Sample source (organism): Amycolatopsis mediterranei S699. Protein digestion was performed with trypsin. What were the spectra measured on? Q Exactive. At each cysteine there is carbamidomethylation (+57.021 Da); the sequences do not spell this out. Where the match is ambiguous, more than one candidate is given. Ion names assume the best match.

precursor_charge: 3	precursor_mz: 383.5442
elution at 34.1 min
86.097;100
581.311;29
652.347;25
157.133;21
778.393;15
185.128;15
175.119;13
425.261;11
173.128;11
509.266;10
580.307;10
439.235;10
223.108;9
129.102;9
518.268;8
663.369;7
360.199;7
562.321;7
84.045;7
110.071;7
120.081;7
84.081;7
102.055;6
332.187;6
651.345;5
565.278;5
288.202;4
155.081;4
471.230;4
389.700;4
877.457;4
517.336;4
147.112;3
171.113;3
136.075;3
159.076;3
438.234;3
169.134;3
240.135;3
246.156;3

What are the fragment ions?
{"y1": 175.119, "y2": 288.202, "y3": 425.261, "y4": 562.321, "y5": 663.369, "y5^2+": 332.187, "y6": 778.393, "y6^2+": 389.700, "y7": 877.457, "y7^2+": 439.235, "y9^2+": 518.268, "b2": 171.113, "y9-18^2+": 509.266, "internal GT": 159.076, "immonium L/I": 86.097, "immonium H": 110.071}

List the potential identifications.
IGTVDTHHLR (99%)

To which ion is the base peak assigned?
That peak, m/z 86.097, is immonium L/I: the immonium ion of leucine or isoleucine.

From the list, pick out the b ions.
b2.